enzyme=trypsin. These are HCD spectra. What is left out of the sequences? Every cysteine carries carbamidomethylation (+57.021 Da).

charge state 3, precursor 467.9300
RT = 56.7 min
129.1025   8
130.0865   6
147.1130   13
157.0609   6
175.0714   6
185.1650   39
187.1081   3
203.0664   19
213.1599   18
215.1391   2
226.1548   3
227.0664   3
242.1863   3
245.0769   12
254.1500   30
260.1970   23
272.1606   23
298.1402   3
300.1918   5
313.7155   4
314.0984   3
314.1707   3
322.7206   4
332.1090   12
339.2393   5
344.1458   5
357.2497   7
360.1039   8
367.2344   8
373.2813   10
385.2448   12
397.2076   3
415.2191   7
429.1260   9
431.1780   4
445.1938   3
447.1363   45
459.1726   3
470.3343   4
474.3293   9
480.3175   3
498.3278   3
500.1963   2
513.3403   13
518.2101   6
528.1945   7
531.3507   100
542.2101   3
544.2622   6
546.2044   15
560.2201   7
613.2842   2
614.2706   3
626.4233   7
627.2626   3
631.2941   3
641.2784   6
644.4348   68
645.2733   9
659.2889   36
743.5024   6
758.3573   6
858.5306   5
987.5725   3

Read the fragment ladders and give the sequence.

Charge 3+ and m/z 467.9300 put the neutral mass of the precursor at 1400.768 Da.

y series, read from the C-terminus, starting from water plus a proton (19.018):
y1 147.1130: +128.0952 = K
y2 260.1970: +113.0840 = L/I
y3 373.2813: +113.0843 = L/I
y4 474.3293: +101.0480 = T
y5 531.3507: +57.0214 = G
y6 644.4348: +113.0841 = L/I
y7 743.5024: +99.0676 = V
y8 858.5306: +115.0282 = D
y9 987.5725: +129.0419 = E
What remains between the final y ion and the whole peptide (MH+)? 414.20 = a gap, left open

b series, N-terminal residue first, counted from a proton (1.007):
b2 213.1599: +212.1526 = possibly L/I + V
b3 300.1918: +87.0319 = S
b4 415.2191: +115.0273 = D
b5 544.2622: +129.0431 = E
b6 659.2889: +115.0267 = D
b7 758.3573: +99.0684 = V

These steps get as far as [gap 212.1526]SDEDVLGTLLK, leaving the gaps open. Leu and Ile weigh the same, so both are written L.

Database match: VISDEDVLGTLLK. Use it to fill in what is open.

212.1526 Da is VI, whose residues add up to 212.152.
Total: 1400.776 Da calculated, 1400.768 Da from the precursor.

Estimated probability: 90%
Annotated peaks:
- 129.1025: y1-H2O
- 130.0865: y1-NH3
- 147.1130: y1
- 175.0714: internal SD-CO
- 185.1650: a2
- 203.0664: internal SD
- 213.1599: b2
- 215.1391: internal TL
- 227.0664: internal DE-H2O
- 242.1863: y2-H2O
- 245.0769: internal DE
- 254.1500: internal LGT-H2O
- 260.1970: y2
- 272.1606: internal LGT
- 300.1918: b3
- 313.7155: y6-H2O^2+
- 314.0984: internal SDE-H2O
- 322.7206: y6^2+
- 332.1090: internal SDE
- 344.1458: internal EDV
- 360.1039: internal DED
- 373.2813: y3
- 385.2448: internal LGTL
- 397.2076: b4-H2O
- 415.2191: b4
- 445.1938: internal ISDE
- 447.1363: internal SDED
- 459.1726: internal DEDV
- 474.3293: y4
- 513.3403: y5-H2O
- 531.3507: y5
- 544.2622: b5
- 626.4233: y6-H2O
- 631.2941: a6
- 641.2784: b6-H2O
- 644.4348: y6
- 659.2889: b6
- 743.5024: y7
- 758.3573: b7
- 858.5306: y8
- 987.5725: y9